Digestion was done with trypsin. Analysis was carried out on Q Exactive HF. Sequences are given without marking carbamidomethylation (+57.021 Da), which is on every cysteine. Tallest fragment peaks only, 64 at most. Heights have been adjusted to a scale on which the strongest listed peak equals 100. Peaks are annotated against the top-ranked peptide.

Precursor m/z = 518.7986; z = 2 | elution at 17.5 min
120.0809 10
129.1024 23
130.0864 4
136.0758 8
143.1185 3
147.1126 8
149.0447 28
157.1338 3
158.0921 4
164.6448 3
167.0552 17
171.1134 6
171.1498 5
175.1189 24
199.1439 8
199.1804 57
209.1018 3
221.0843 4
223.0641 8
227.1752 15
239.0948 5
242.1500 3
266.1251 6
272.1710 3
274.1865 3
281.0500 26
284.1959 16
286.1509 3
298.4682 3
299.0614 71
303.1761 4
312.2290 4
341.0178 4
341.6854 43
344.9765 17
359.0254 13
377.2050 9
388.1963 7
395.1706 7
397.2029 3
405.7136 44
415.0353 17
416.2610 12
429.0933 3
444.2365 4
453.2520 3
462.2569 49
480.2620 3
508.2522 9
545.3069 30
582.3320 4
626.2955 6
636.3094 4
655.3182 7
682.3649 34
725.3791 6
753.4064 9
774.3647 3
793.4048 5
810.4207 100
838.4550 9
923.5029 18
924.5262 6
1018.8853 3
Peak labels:
- 175.1189: y(1)
- 303.1761: y(2)
- 416.2610: y(3)
- 545.3069: y(4)
- 682.3649: y(5)
- 341.6854: y(5)++
- 753.4064: y(6)
- 377.2050: y(6)++
- 810.4207: y(7)
- 405.7136: y(7)++
- 923.5029: y(8)
- 462.2569: y(8)++
- 227.1752: b(2)
- 284.1959: b(3)
- 158.0921: y(1)-NH3
- 286.1509: y(2)-NH3
- 793.4048: y(7)-NH3
- 397.2029: y(7)-NH3++
- 453.2520: y(8)-H2O++
- 199.1804: a(2)
- 143.1185: internal LG-CO
- 171.1134: internal LG
- 209.1018: internal AH
- 242.1500: internal IQ
- 266.1251: internal GAH
- 508.2522: internal HEIQ
Likeliest peptide: LLGAHEIQR - 0.99
Modifications: none
Elemental formula: C45H77N15O13
Calculated mass: 1035.5825 Da
Precursor error: +0.1 ppm
Matched intensity: 58%
Bonds covered: 8 of 8
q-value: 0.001